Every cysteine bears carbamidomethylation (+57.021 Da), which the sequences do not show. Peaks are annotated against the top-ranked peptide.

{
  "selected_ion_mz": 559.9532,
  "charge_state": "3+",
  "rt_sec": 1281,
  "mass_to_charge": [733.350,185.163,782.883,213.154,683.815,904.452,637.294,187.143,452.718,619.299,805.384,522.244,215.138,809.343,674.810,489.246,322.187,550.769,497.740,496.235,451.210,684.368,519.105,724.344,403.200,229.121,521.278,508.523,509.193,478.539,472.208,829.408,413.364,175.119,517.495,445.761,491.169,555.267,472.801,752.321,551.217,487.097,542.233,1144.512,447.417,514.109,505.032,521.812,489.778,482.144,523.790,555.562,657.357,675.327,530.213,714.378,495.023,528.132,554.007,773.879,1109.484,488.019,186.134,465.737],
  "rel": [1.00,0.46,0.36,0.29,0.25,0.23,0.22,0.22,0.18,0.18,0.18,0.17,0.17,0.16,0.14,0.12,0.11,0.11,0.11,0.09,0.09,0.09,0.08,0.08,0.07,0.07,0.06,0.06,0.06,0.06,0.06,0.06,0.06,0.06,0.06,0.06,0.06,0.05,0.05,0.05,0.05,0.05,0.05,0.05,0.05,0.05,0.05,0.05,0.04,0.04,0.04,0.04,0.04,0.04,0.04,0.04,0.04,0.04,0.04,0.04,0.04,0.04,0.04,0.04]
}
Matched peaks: 733.350 [y13^2]; 185.163 [a2]; 782.883 [y14^2]; 683.815 [y12^2]; 637.294 [y5]; 619.299 [y11^2]; 809.343 [y7]; 674.810 [y12-H2O^2]; 322.187 [y2]; 724.344 [y13-H2O^2]; 521.278 [b10^2]; 175.119 [y1]; 752.321 [y6]; 773.879 [y14-H2O^2]; 1109.484 [y10]
Possible peptides:
1) IVVEKDGKGN[Deamidated]ADEFR (confidence 99%)
PTMs: deamidation on N10; Precursor error: +0.5 ppm; Explained intensity: 45%; Backbone bonds with an ion: 10 of 14; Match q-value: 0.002; Neutral mass: 1676.838 Da

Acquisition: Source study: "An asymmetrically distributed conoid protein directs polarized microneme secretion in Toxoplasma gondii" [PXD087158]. The sample originates from Toxoplasma gondii ME49. Sample details: extract: streptavidin enrichment of biotinylated proteins, in-gel tryptic digest. Cleaved with trypsin.